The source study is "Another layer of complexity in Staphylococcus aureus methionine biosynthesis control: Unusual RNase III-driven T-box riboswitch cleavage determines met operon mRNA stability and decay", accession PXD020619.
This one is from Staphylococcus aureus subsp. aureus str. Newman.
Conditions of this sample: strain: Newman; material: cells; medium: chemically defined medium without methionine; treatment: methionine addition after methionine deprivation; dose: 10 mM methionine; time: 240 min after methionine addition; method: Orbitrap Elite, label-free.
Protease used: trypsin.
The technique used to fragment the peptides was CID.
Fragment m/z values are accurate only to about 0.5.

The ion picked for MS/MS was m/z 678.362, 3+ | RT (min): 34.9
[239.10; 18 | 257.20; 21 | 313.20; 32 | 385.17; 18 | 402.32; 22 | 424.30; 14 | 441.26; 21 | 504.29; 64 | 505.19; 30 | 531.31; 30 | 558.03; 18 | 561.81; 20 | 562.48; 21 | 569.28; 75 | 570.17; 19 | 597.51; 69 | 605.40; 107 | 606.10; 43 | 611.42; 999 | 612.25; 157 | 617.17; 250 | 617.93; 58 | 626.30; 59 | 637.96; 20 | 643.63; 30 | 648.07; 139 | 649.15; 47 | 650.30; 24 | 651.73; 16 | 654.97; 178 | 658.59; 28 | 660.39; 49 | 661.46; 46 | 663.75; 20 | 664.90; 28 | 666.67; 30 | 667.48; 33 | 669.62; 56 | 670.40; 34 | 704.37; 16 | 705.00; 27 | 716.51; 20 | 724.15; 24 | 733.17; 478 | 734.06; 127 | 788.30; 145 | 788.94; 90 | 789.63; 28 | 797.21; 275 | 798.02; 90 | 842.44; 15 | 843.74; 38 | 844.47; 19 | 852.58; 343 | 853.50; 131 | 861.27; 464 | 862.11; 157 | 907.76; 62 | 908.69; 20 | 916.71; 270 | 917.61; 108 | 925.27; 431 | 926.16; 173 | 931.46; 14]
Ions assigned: b3 at 313.20, y3 at 402.32, b4 at 441.26, y4 at 531.31, y8^2 at 561.81, b5 at 569.28, b5 M+1 at 570.17, y9^2 at 597.51, y15^3 at 617.17, b6 at 626.30, y10^2 at 648.07, y16^3 at 654.97, y5 at 716.51, y12^2 at 733.17, y13^2 at 797.21, y14^2 at 861.27, y15^2 at 925.27
What it could be: {"ALQQQGLTADKYK[+57.0215]ENLR": "50%", "ALQQQGLTADK[+57.0215]YKENLR": "15%", "ALQQQGLTADKYKE[+57.0215]NLR": "5%", "something unlisted": "30%"}
The doubt is over which residue is modified.